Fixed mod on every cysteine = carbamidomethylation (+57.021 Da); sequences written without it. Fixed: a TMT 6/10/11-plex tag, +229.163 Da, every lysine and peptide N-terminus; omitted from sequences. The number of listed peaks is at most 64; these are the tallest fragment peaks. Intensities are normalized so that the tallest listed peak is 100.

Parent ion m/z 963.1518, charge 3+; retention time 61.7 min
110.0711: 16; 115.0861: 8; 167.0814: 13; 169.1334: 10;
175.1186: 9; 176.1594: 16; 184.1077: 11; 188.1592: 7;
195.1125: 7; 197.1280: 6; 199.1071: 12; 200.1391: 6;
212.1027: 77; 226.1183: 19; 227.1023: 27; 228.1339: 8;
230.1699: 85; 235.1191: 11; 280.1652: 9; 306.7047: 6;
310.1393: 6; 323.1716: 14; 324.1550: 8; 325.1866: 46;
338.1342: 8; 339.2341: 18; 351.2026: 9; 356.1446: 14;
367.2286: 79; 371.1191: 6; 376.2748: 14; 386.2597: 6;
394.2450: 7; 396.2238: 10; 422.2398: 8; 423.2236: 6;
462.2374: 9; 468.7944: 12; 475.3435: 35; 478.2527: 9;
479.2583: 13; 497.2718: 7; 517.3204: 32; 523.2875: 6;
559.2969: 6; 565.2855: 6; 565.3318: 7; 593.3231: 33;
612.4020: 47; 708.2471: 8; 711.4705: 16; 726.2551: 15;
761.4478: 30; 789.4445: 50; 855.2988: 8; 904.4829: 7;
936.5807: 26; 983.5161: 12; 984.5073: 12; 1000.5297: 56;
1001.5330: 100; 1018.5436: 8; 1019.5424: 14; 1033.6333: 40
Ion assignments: 110.0711 imm. H, 230.1699 cleaved tag, 306.7047 y3++, 323.1716 internal PPQ, 324.1550 internal PEP, 325.1866 internal PQV, 338.1342 internal PEE-H2O, 339.2341 a1, 356.1446 internal PEE, 367.2286 b1, 422.2398 internal PPQV, 423.2236 internal PEPV, 468.7944 y6++, 475.3435 y2, 517.3204 y7++, 559.2969 internal PPQVH, 565.3318 a3, 593.3231 b3, 612.4020 y3, 711.4705 y4, 761.4478 a5, 789.4445 b5, 936.5807 y6, 1033.6333 y7
Peptide matches: {"HPEPVPEEGS[+79.9663]EDELPPQVHKV": 0.90}
Chemical formula: C119[13C]8H198N29[15N]2O43P | Calculated monoisotopic mass: 2886.4206 Da | Error: +4.5 ppm | Bonds covered: 8 of 20 | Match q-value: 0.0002 | Source protein: Autophagy-related protein 9A (ATG9A, Q7Z3C6) | Location: 819-839 | Protein's organism: Homo sapiens | Precursor neutral mass: 2886.434 Da

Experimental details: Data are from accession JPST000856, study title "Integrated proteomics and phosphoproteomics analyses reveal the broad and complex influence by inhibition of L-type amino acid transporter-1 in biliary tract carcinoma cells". The sample was sourced from Homo sapiens. The sample: strain: KKU-100; material: biliary tract cancer cells; extract: IMAC phosphopeptide enrichment. Enzymatic digestion was performed using trypsin. The instrument was Q Exactive.